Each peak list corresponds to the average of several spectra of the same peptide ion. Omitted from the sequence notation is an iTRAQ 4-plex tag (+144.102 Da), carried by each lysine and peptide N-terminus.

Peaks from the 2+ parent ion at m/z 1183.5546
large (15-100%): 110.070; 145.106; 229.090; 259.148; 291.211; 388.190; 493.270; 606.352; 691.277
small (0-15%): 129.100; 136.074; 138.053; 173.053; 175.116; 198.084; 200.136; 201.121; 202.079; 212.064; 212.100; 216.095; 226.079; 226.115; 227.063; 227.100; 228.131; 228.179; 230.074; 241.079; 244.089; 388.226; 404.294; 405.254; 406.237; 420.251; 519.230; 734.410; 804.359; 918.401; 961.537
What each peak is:
| m/z | ion |
|---|---|
| 291.211 | y1 +K |
| 406.237 | y2 +D |
| 493.270 | y3 +S |
| 606.352 | y4 +I |
| 734.410 | y5 +Q |
| 961.537 | y7 +NL |
| 259.148 | b1 +N |
| 388.190 | b2 +E |
| 519.230 | b3 +M |
| 691.277 | b5 +GD |
| 804.359 | b6 +I |
| 918.401 | b7 +N |
| 388.226 | y2-H2O |
| 173.053 | int GD |
| 200.136 | int IN-CO |
| 201.121 | int IS |
| 202.079 | int ND-CO |
| 216.095 | int EN-CO |
| 226.079 | int EN-H2O |
| 228.131 | int IN |
| 229.090 | int NN |
| 230.074 | int ND |
| 244.089 | int EN |
| 145.106 | intact tag |
Putative peptide: NEMGDINNDEENLQISDK (very strong)
Modified residues: only the fixed ones
Elemental formula: C90[13C]6H156N26[15N]2O39S
Theoretical neutral mass: 2365.0947 Da
Share of listed intensity explained: 74%
Order taken from the database: G4-D5, N8-E11, N12-L13

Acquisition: Species: Plasmodium falciparum. Ion dissociation was performed by HCD.